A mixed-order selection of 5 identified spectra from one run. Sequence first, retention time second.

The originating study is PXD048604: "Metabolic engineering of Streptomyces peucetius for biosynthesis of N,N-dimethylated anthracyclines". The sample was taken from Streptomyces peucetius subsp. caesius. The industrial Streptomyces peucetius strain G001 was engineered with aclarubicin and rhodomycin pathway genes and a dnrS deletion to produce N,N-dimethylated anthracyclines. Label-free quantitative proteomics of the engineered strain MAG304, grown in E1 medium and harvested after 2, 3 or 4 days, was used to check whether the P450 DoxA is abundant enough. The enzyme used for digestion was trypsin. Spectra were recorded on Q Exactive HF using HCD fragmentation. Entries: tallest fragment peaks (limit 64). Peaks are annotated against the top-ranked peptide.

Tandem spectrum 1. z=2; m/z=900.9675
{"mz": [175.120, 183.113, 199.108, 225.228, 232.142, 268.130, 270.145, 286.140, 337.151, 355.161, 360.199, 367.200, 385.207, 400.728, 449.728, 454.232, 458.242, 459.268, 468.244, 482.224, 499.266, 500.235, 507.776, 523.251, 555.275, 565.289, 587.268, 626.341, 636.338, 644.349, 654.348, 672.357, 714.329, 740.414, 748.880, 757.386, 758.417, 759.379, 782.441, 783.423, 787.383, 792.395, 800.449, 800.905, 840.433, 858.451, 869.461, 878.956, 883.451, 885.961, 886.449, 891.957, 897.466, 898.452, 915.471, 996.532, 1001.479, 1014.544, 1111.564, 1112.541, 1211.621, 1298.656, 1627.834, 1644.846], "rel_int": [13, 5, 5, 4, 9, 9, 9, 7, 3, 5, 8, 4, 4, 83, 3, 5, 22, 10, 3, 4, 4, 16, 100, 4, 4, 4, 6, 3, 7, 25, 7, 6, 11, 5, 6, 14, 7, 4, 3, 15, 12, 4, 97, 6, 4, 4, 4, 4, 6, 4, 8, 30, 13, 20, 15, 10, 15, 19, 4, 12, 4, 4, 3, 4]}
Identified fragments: y_1 +R (175.120), y_2 +G (232.142), y_3 +Q (360.199), y_4 +V (459.268), y_7 +GQR (800.449), y_8 +N(deam) (915.471), y_8^2 (458.242), y_9 +V (1014.544), y_9^2 (507.776), y_10^2 +D (565.289), y_14^2 (757.386), y_15^2 +S (800.905), b_4 (385.207), b_7 +TSV (672.357), b_8 +D (787.383), b_9 +V (886.449), b_10 +N(deam) (1001.479), y_7-NH3 (783.423), y_8-NH3 (898.452), y_8-NH3^2 (449.728), y_9-NH3^2 (499.266), y_10-H2O (1111.564), y_10-NH3 (1112.541), y_11-NH3 (1211.621), y_12-NH3 (1298.656), y_14-NH3^2 (748.880), y_15-NH3^2 (792.395), b_2-H2O (183.113), b_3-H2O (270.145), b_4-H2O (367.200), b_5-H2O (468.244), b_6-H2O (555.275), b_7-H2O (654.348), p-H2O^2 (891.957), internal PT (199.108), internal SPT-H2O (268.130), internal SPT (286.140), internal PTSVD (500.235)
Top hit: LSSPTSVDVN(deam)GQRVQGR
Confidence: 0.99
RT: 29.6 min

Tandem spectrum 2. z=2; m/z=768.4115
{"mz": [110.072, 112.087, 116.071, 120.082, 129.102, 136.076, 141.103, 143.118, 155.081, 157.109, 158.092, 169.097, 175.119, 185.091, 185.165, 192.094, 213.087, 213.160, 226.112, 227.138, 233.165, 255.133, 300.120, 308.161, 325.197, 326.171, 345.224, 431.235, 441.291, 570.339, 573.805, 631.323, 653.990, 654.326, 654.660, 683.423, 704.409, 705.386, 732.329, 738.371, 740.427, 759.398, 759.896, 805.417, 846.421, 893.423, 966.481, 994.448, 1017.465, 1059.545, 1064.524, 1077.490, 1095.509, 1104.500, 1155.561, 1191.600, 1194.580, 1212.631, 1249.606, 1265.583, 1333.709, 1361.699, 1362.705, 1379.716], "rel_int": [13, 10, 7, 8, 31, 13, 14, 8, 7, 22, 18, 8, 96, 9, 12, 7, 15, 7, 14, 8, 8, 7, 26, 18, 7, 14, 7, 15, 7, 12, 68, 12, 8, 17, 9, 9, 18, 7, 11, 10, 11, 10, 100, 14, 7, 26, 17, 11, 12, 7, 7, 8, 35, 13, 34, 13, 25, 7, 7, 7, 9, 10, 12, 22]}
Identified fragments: y_1 +R (175.119), y_3 +GL (345.224), y_8 (966.481), y_9 +E (1095.509), y_10 +V (1194.580), y_11 +K(cam) (1379.716), b_3 +RK(cam)V (441.291), b_4 +E (570.339), b_5 +I (683.423), b_6 +G (740.427), b_9 +C(cam)YQ (1191.600), b_11 +GL (1361.699), y_1-H2O (157.109), y_1-NH3 (158.092), y_11-NH3 (1362.705), b_2-NH3 (325.197), a_11 (1333.709), p-H2O^2 (759.398), p-NH3^2 (759.896), R-NH3 immonium (112.087), Y immonium (136.076)
Top hit: RK(cam)VEIGC(cam)YQGLR
Confidence: 0.90
RT: 28.6 min

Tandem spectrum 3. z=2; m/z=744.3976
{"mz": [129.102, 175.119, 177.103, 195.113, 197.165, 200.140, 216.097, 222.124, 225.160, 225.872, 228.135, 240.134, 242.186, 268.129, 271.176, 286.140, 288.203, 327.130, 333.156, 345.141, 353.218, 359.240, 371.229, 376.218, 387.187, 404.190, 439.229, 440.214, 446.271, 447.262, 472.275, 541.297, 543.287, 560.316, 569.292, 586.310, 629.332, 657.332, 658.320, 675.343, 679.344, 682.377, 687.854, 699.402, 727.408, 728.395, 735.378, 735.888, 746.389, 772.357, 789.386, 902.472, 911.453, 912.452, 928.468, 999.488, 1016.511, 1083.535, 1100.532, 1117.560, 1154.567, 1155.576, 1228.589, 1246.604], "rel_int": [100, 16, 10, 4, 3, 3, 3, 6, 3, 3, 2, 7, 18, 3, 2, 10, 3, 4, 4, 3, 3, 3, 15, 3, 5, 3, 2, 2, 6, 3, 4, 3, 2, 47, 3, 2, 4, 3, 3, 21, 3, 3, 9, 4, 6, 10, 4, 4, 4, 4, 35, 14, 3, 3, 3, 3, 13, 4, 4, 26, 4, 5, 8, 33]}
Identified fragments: y_1 +R (175.119), y_2 +L (288.203), y_3 +A (359.240), y_4 +S (446.271), y_5 +N (560.316), y_6 +N(deam) (675.343), y_7 +N (789.386), y_8 +L (902.472), y_9 +N (1016.511), y_10 +T (1117.560), y_11 +E (1246.604), y_12^2 +K (687.854), b_2 +LK (242.186), b_3 +E (371.229), b_4 +T (472.275), b_6 +NL (699.402), b_8 +NN(deam) (928.468), b_12^2 (657.332), y_2-NH3 (271.176), y_5-NH3 (543.287), y_6-NH3 (658.320), y_7-NH3 (772.357), y_9-NH3 (999.488), y_10-NH3 (1100.532), y_11-H2O (1228.589), y_12-NH3^2 (679.344), b_2-NH3 (225.160), b_3-H2O (353.218), b_5-NH3 (569.292), b_6-NH3 (682.377), b_8-NH3 (911.453), p-NH3^2 (735.888), internal NL-CO (200.140), internal TN (216.097), internal NL (228.135), internal ETN-H2O (327.130), internal ETN (345.141), b_8-NH3 13C (912.452)
Top hit: LKETNLNN(deam)NSALR
Confidence: 0.99
RT: 25.3 min

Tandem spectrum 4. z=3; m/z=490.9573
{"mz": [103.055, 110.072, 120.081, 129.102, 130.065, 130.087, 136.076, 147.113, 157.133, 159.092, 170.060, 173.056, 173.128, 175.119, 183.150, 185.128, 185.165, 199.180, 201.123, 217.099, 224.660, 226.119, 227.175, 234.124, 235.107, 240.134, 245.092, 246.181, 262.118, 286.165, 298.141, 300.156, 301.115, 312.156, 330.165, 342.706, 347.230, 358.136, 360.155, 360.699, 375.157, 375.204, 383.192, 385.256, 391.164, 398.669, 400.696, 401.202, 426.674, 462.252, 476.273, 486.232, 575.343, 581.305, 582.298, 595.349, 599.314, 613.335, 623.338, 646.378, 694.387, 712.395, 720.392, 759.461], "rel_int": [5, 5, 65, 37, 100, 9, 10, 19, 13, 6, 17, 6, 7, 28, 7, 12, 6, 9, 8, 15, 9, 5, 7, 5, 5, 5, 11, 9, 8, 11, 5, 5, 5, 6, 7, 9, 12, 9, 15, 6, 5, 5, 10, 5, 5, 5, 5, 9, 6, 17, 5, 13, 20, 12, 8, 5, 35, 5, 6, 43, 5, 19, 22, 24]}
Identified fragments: y_1 +K (147.113), y_2 +V (246.181), y_3 +T (347.230), y_4 +D (462.252), y_5 +L (575.343), y_6 +A (646.378), y_7 +L (759.461), b_2 +GN(deam) (173.056), b_4 +GQ (358.136), b_5 +K (486.232), b_6 +I (599.314), b_6^2 (300.156), b_7 +I (712.395), b_12^2 (613.335), y_1-H2O (129.102), y_1-NH3 (130.087), b_5-NH3^2 (235.107), b_6-H2O (581.305), b_6-NH3 (582.298), b_7-H2O (694.387), internal N(deam)GQ (301.115), internal LDT-H2O (312.156), internal LDT (330.165), internal ALDT (401.202)
Top hit: GN(deam)GQKIILALDTVK
Confidence: 0.98
RT: 52.7 min

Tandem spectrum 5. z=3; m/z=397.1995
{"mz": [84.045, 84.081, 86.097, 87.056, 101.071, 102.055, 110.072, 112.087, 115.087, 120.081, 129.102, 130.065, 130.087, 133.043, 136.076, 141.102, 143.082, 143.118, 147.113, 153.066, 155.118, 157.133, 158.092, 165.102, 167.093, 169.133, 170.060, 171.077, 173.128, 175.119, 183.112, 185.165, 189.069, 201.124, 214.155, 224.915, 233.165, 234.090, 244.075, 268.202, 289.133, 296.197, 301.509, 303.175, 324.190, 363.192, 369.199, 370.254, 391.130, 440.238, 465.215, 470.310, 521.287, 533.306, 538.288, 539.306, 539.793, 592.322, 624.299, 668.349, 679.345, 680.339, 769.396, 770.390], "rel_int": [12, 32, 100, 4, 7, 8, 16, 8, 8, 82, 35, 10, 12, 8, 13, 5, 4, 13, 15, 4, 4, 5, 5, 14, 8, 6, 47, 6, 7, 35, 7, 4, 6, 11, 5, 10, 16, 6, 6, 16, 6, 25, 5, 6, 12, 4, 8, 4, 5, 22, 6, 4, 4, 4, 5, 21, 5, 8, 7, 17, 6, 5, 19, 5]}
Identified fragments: y_1 +R (175.119), y_2 +H(cam) (369.199), y_3 +A (440.238), y_4 +V (539.306), y_5 +E (668.349), y_6 +T (769.396), y_7^2 +C(cam) (465.215), y_1-NH3 (158.092), a_2 (233.165), internal C(cam)TE (391.130), E-H2O immonium (84.045), L/I immonium (86.097), E immonium (102.055), H immonium (110.072), R-NH3 immonium (112.087), F immonium (120.081), C(cam) immonium (133.043)
Top hit: LFC(cam)TEVAH(cam)R
Confidence: 0.90
RT: 27.9 min